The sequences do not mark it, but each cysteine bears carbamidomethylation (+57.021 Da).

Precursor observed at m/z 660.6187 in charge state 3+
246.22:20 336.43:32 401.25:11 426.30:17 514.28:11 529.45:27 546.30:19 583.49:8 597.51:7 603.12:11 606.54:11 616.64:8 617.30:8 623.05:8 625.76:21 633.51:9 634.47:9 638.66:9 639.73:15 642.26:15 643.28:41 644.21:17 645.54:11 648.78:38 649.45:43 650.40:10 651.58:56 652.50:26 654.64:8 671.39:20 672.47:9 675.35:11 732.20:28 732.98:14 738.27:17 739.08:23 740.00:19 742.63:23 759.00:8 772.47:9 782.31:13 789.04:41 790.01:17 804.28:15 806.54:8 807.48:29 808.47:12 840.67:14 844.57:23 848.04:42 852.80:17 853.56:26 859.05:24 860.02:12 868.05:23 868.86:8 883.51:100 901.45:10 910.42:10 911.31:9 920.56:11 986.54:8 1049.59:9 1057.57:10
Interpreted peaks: y2 (246.22); y6 2+ (336.43); y10 2+ (606.54); y6 (671.39); y6 isotope (672.47); b12 2+ (732.20); y12 2+ (738.27); y13 2+ (789.04); y14 2+ (852.80); b14 2+ (868.05); y8 (901.45); y15 2+ (910.42)
What it could be:
#1 CDQTYTFYDDPGRDVK - confident, 99%
Modified residues: only the fixed ones; Monoisotopic mass: 1978.8367 Da; Precursor error: -1.2 ppm; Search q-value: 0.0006

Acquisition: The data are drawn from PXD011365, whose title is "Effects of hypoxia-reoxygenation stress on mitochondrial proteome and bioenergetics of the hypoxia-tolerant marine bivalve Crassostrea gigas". The sample material stems from Magallana gigas. Conditions of this sample: material: gill mitochondria; extract: phosphoprotein-enriched mitochondrial proteins. Digestion enzyme: trypsin. MS2 resolution: low (0.5 m/z tolerance).